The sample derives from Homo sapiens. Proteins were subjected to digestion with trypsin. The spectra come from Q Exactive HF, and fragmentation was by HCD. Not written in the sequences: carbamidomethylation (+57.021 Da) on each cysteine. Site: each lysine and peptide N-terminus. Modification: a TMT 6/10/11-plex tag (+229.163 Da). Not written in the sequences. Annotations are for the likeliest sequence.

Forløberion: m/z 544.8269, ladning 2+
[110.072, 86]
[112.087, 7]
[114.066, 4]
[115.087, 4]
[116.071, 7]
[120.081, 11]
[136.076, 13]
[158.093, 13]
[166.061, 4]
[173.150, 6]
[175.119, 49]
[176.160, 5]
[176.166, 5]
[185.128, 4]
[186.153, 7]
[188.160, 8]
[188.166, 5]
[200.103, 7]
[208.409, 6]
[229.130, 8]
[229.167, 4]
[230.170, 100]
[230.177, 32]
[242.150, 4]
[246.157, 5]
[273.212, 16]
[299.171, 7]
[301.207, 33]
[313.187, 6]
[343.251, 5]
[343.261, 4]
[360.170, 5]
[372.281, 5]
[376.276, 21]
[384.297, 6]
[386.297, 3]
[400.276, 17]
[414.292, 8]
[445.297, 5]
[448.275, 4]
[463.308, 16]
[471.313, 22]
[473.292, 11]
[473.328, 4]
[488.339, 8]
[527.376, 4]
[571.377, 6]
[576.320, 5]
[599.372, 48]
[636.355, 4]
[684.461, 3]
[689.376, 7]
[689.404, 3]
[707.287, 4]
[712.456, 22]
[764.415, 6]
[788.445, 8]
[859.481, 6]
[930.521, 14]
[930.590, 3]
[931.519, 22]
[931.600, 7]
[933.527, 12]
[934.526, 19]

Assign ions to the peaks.
175.119 [y1 +R]; 246.157 [y2 +A]; 689.376 [y6]; 788.445 [y7 +V]; 301.207 [b1 +A]; 400.276 [b2 +V]; 471.313 [b3 +A]; 599.372 [b4 +Q]; 712.456 [b5 +L]; 158.093 [y1-NH3]; 229.130 [y2-NH3]; 360.170 [y3-NH3]; 273.212 [a1]; 372.281 [a2]; 571.377 [a4]; 684.461 [a5]; 299.171 [int. VAQ]; 313.187 [int. AQL]; 112.087 [immonium R-NH3]; 230.170 [tag ion]

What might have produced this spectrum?
AVAQLMAR
Match confidence: firm

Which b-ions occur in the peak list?
b1, b2, b3, b4 and b5.

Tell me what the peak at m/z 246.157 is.
The signal at m/z 246.157 corresponds to y2, namely the last 2 residues (AR), charge 1+.